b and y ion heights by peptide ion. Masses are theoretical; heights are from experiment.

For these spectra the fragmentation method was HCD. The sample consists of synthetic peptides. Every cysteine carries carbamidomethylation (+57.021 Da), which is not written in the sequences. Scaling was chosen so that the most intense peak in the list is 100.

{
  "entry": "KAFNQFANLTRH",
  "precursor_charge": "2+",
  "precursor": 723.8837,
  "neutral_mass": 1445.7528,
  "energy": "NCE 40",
  "peaks": [[156.077,100,"y1"],[200.139,27,"b2"],[312.178,23,"y2"],[347.208,31,"b3"],[413.226,23,"y3"],[526.310,13,"y4"],[640.353,29,"y5"],[711.390,52,"y6"],[807.415,5,"b7"],[858.458,57,"y7"],[986.517,28,"y8"],[1100.560,28,"y9"],[1247.628,19,"y10"],[1318.665,17,"y11"]]
}

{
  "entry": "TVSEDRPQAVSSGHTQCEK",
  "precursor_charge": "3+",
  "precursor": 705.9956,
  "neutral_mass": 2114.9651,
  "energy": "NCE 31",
  "peaks": [[147.113,2,"y1"],[201.123,15,"b2"],[288.155,1,"b3"],[401.679,2,"y6^2+"],[436.186,3,"y3"],[473.706,2,"y8^2+"],[492.741,2,"b9^2+"],[517.222,3,"y9^2+"],[564.245,2,"y4"],[566.756,1,"y10^2+"],[665.292,6,"y5"],[666.304,1,"y12^2+"],[688.326,1,"b6"],[792.881,6,"y14^2+"],[802.351,2,"y6"],[850.394,7,"y15^2+"],[859.373,3,"y7"],[913.437,1,"b8"],[914.916,5,"y16^2+"],[946.405,3,"y8"],[958.432,100,"y17^2+"],[984.474,3,"b9"],[985.437,2,"b18^2+"],[1007.966,4,"y18^2+"],[1033.437,9,"y9"],[1083.543,2,"b10"],[1314.628,1,"b13"]]
}

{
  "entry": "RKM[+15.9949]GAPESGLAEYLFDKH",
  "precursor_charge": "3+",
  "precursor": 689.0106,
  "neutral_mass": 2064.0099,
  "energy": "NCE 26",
  "peaks": [[156.077,100,"y1"],[280.652,2,"b5^2+"],[284.172,32,"y2"],[329.179,6,"b6^2+"],[330.179,3,"y5^2+"],[393.700,20,"b7^2+"],[399.199,15,"y3"],[411.711,17,"y6^2+"],[437.216,13,"b8^2+"],[465.727,49,"b9^2+"],[476.232,10,"y7^2+"],[511.751,31,"y8^2+"],[522.269,77,"b10^2+"],[546.267,38,"y4"],[557.787,62,"b11^2+"],[560.297,22,"b5"],[568.293,14,"y9^2+"],[596.803,10,"y10^2+"],[622.309,77,"b12^2+"],[640.320,15,"y11^2+"],[659.351,40,"y5"],[703.840,44,"b13^2+"],[704.841,6,"y12^2+"],[753.367,9,"y13^2+"],[760.382,28,"b14^2+"],[786.393,17,"b7"],[822.414,47,"y6"],[833.917,7,"b15^2+"],[873.425,6,"b8"],[891.430,31,"b16^2+"],[930.446,21,"b9"],[951.457,43,"y7"],[955.477,33,"b17^2+"],[1022.494,55,"y8"],[1043.530,16,"b10"],[1114.567,8,"b11"],[1135.578,5,"y9"],[1192.600,7,"y10"],[1243.610,7,"b12"],[1279.632,8,"y11"]]
}

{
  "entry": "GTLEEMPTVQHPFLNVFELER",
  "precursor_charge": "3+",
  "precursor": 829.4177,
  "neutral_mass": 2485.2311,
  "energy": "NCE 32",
  "peaks": [[159.076,7,"b2"],[175.119,8,"y1"],[209.126,2,"y3^2+"],[272.160,5,"b3"],[304.162,2,"y2"],[401.203,5,"b4"],[417.246,5,"y3"],[530.246,5,"b5"],[546.288,4,"y4"],[632.340,5,"y10^2+"],[661.286,2,"b6"],[693.357,8,"y5"],[700.870,10,"y11^2+"],[764.899,4,"y12^2+"],[792.425,4,"y6"],[814.433,5,"y13^2+"],[864.957,4,"y14^2+"],[906.468,9,"y7"],[913.483,88,"y15^2+"],[970.982,3,"b17^2+"],[979.004,27,"y16^2+"],[1019.552,6,"y8"],[1035.504,4,"b18^2+"],[1043.525,17,"y17^2+"],[1108.046,14,"y18^2+"],[1164.588,2,"y19^2+"],[1166.620,8,"y9"],[1263.673,100,"y10"],[1400.732,26,"y11"],[1528.791,9,"y12"],[1728.907,2,"y14"]]
}

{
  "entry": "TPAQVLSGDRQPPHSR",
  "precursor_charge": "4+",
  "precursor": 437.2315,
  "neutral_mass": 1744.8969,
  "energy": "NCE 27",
  "peaks": [[175.119,10,"y1"],[199.108,18,"b2"],[262.151,5,"y2"],[270.145,5,"b3"],[293.163,3,"y7^3+"],[297.161,12,"y5^2+"],[379.523,10,"y10^3+"],[398.203,8,"b4"],[399.210,7,"y3"],[417.218,17,"y11^3+"],[439.241,12,"y7^2+"],[450.241,15,"y12^3+"],[492.927,8,"y13^3+"],[496.263,7,"y4"],[497.272,12,"b5"],[513.272,7,"b10^2+"],[516.606,23,"y14^3+"],[525.265,23,"y9^2+"],[548.957,45,"y15^3+"],[568.781,100,"y10^2+"],[577.302,3,"b11^2+"],[593.315,5,"y5"],[625.323,92,"y11^2+"],[625.828,52,"b12^2+"],[674.858,85,"y12^2+"],[721.374,2,"y6"],[738.887,20,"y13^2+"],[774.406,13,"y14^2+"]]
}

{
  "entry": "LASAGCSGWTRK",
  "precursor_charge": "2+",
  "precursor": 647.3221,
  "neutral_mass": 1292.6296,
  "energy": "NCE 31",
  "peaks": [[147.113,4,"y1"],[185.128,33,"b2"],[272.160,17,"b3"],[303.214,4,"y2"],[404.262,8,"y3"],[447.716,6,"y7^2+"],[476.227,21,"y8^2+"],[511.745,25,"y9^2+"],[555.261,100,"y10^2+"],[560.250,2,"b6"],[590.341,6,"y4"],[590.780,50,"y11^2+"],[734.394,29,"y6"],[894.425,21,"y7"],[951.447,60,"y8"],[1022.484,23,"y9"],[1109.516,48,"y10"],[1180.553,8,"y11"]]
}

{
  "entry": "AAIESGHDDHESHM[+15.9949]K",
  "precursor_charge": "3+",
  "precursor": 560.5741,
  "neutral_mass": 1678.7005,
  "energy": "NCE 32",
  "peaks": [[143.081,46,"b2"],[147.113,7,"y1"],[256.166,17,"b3"],[294.148,30,"y2"],[431.207,13,"y3"],[450.187,8,"y7^2+"],[518.239,14,"y4"],[576.230,18,"y9^2+"],[604.741,25,"y10^2+"],[647.282,10,"y5"],[648.257,87,"y11^2+"],[712.778,100,"y12^2+"],[769.320,63,"y13^2+"],[784.341,16,"y6"],[804.839,9,"y14^2+"],[1014.395,9,"y8"]]
}

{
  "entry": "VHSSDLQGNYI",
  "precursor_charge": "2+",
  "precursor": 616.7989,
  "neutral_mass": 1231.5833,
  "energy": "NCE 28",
  "peaks": [[132.102,14,"y1"],[237.135,29,"b2"],[295.165,44,"y2"],[320.158,4,"b6^2+"],[324.167,7,"b3"],[384.188,14,"b7^2+"],[409.208,1,"y3"],[411.199,2,"b4"],[412.698,6,"b8^2+"],[466.230,2,"y4"],[469.720,10,"b9^2+"],[526.226,22,"b5"],[551.252,34,"b10^2+"],[594.288,3,"y5"],[639.310,43,"b6"],[707.372,1,"y6"],[767.368,56,"b7"],[824.390,25,"b8"],[938.433,100,"b9"],[1101.496,21,"b10"]]
}

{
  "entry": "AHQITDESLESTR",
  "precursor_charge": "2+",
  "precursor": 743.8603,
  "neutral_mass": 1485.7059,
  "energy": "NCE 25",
  "peaks": [[175.119,4,"y1"],[209.103,100,"b2"],[337.162,63,"b3"],[363.199,10,"y3"],[450.246,24,"b4"],[492.241,6,"y4"],[551.294,6,"b5"],[605.325,4,"y5"],[639.812,4,"y11^2+"],[666.321,8,"b6"],[692.357,12,"y6"],[708.342,41,"y12^2+"],[795.363,6,"b7"],[821.400,16,"y7"],[882.395,2,"b8"],[936.427,18,"y8"],[1037.475,63,"y9"],[1124.522,6,"b10"],[1150.559,63,"y10"],[1278.617,92,"y11"]]
}

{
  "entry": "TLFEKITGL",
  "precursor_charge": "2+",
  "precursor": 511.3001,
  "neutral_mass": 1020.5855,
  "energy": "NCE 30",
  "peaks": [[132.102,11,"y1"],[189.123,12,"y2"],[215.139,61,"b2"],[290.171,6,"y3"],[362.207,2,"b3"],[403.255,3,"y4"],[404.234,12,"y7^2+"],[460.776,2,"y8^2+"],[531.350,19,"y5"],[619.345,23,"b5"],[660.393,25,"y6"],[732.429,5,"b6"],[807.461,100,"y7"],[833.477,3,"b7"],[890.498,2,"b8"],[920.545,3,"y8"]]
}

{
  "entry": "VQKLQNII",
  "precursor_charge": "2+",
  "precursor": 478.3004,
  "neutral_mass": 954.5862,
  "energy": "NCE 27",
  "peaks": [[132.102,34,"y1"],[228.134,60,"b2"],[245.186,15,"y2"],[299.190,1,"b5^2+"],[356.211,36,"b6^2+"],[359.229,4,"y3"],[412.753,26,"b7^2+"],[428.766,3,"y7^2+"],[469.313,9,"b4"],[487.287,2,"y4"],[597.372,39,"b5"],[600.372,2,"y5"],[711.415,100,"b6"],[728.466,68,"y6"],[824.499,20,"b7"],[856.525,21,"y7"]]
}

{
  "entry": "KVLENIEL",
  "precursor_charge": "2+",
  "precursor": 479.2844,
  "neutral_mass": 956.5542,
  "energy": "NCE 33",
  "peaks": [[132.102,100,"y1"],[261.145,7,"y2"],[341.255,17,"b3"],[470.297,8,"b4"],[584.340,70,"b5"],[697.424,63,"b6"],[826.467,23,"b7"]]
}

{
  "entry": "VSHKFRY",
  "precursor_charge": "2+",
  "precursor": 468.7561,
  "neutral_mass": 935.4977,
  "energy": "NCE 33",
  "peaks": [[182.081,3,"y1"],[187.108,3,"b2"],[324.167,8,"b3"],[338.182,7,"y2"],[375.706,100,"y5^2+"],[378.219,6,"b6^2+"],[419.222,78,"y6^2+"],[452.262,2,"b4"],[485.251,43,"y3"],[613.346,90,"y4"],[750.405,29,"y5"],[837.437,18,"y6"]]
}

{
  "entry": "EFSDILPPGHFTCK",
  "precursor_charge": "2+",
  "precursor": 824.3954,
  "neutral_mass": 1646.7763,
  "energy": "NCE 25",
  "peaks": [[147.113,1,"y1"],[277.118,3,"b2"],[408.191,1,"y3"],[472.226,6,"y8^2+"],[479.177,9,"b4"],[528.768,1,"y9^2+"],[555.260,1,"y4"],[592.261,17,"b5"],[686.340,3,"y12^2+"],[692.318,1,"y5"],[705.345,11,"b6"],[749.340,2,"y6"],[846.393,8,"y7"],[943.445,100,"y8"],[1056.530,18,"y9"],[1169.614,2,"y10"],[1284.641,1,"y11"],[1371.673,3,"y12"]]
}